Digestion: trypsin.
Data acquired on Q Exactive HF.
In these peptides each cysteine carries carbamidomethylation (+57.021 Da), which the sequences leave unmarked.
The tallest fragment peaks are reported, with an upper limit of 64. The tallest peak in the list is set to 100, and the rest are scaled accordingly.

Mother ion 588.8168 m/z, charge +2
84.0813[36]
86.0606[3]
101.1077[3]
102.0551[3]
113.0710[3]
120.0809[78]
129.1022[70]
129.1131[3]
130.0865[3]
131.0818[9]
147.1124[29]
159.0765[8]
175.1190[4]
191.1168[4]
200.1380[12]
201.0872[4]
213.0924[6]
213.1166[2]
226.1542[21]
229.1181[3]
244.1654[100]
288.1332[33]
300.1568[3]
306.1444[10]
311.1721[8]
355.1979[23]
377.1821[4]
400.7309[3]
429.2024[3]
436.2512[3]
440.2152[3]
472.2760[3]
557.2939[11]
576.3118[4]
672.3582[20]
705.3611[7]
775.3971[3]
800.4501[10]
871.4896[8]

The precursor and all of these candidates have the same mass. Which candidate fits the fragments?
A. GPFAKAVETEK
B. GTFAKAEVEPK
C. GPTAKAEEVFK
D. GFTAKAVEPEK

Candidate B. How many b and y ions match? 1 for A, 13 for B, 1 for C and 9 for D.

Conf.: 99%
Peak labels: y1 = 147.1124; y2 = 244.1654; y4 = 472.2760; y6 = 672.3582; y7 = 800.4501; y7++ = 400.7309; y8 = 871.4896; y8++ = 436.2512; b2 = 159.0765; b3 = 306.1444; b4 = 377.1821; b6 = 576.3118; b7 = 705.3611; y1-H2O = 129.1022; y1-NH3 = 130.0865; y2-H2O = 226.1542; y3-H2O = 355.1979; b3-H2O = 288.1332; a2 = 131.0818; internal AK = 200.1380; internal AE = 201.0872; internal EV = 229.1181; internal AEV = 300.1568; imm. K-NH3 = 84.0813; imm. K = 101.1077; imm. E = 102.0551; imm. F = 120.0809